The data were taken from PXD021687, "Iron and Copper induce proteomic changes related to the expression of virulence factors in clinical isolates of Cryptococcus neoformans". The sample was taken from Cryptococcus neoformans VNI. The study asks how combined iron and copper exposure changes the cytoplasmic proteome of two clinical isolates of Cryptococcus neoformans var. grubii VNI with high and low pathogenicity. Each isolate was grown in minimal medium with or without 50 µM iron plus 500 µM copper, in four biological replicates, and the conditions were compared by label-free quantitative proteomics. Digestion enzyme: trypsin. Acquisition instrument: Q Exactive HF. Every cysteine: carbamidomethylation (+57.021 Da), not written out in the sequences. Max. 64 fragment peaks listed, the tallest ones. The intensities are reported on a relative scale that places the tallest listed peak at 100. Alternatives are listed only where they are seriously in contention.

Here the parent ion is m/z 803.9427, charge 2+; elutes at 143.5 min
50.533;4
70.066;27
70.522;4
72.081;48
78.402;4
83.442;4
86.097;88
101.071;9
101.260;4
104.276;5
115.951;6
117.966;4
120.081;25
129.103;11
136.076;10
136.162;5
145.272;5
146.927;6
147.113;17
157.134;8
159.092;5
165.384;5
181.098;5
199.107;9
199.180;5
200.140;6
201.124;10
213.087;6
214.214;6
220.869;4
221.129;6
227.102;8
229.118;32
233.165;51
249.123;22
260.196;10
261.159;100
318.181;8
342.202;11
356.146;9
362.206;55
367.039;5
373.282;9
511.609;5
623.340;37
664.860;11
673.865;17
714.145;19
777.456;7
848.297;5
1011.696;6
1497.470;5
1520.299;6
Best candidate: IFTPEEISSMVLIK (90%)
PTMs: none
Chemical formula: C74H123N15O22S
Calculated mass: 1605.8688 Da
Precursor mass error: +1.3 ppm
Share of listed intensity explained: 73%
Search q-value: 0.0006
Taxon: Cryptococcus neoformans
Fragment matches: immonium P 70.066, immonium V 72.081, immonium L/I 86.097, immonium F 120.081, y1-H2O 129.103, y1 147.113, internal TP-H2O 181.098, internal TP 199.107, internal IS 201.124, internal FT-CO 221.129, internal PE 227.102, a2 233.165, internal FT 249.123, y2 260.196, b2 261.159, internal PEE 356.146, b3 362.206, y3 373.282, y11++ 623.340, y12-H2O++ 664.860, y12++ 673.865, y7 777.456